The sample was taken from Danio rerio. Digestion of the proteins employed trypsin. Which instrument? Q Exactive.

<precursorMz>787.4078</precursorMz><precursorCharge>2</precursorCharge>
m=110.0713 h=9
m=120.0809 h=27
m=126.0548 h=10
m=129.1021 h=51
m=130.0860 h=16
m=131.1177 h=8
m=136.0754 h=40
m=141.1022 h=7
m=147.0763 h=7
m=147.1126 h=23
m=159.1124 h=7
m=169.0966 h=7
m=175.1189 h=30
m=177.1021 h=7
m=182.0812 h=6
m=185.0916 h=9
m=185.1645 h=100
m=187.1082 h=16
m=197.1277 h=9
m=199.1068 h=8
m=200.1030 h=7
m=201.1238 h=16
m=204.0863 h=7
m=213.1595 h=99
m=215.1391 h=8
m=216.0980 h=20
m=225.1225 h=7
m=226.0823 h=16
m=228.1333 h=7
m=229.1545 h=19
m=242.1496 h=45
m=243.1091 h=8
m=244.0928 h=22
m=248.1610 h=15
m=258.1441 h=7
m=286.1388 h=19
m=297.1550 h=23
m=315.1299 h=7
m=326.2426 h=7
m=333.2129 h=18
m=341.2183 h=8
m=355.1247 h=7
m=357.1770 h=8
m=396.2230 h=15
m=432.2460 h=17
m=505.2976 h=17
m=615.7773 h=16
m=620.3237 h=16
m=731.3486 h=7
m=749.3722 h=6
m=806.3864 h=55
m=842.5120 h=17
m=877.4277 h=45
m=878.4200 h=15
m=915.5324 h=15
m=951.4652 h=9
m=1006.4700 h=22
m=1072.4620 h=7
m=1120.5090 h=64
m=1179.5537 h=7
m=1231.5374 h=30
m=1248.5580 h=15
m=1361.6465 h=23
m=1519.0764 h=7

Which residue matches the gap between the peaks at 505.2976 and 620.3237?
A gap of 115.0261 fits aspartate (D), residue mass 115.0269.

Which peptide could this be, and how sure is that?
  IVLQNEAGEDTASVK 0.99

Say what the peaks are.
- 129.10: y1-H2O+
- 130.09: y1-NH3+
- 147.11: y1+
- 159.11: internal SV-CO
- 169.10: internal SV-H2O
- 185.16: a2+
- 187.11: internal SV
- 213.16: b2+
- 216.10: internal NE-CO
- 226.08: internal NE-H2O
- 229.15: y2-NH3+
- 242.15: internal LQ
- 243.11: internal QN
- 244.09: internal NE
- 258.14: internal ASV
- 315.13: internal NEA
- 326.24: b3+
- 333.21: y3+
- 341.22: internal VLQ
- 505.30: y5+
- 615.78: y12-H2O++
- 620.32: y6+
- 731.35: y7-H2O+
- 749.37: y7+
- 806.39: y8+
- 877.43: y9+
- 1006.47: y10+
- 1120.51: y11+
- 1231.54: y12-NH3+
- 1248.56: y12+
- 1361.65: y13+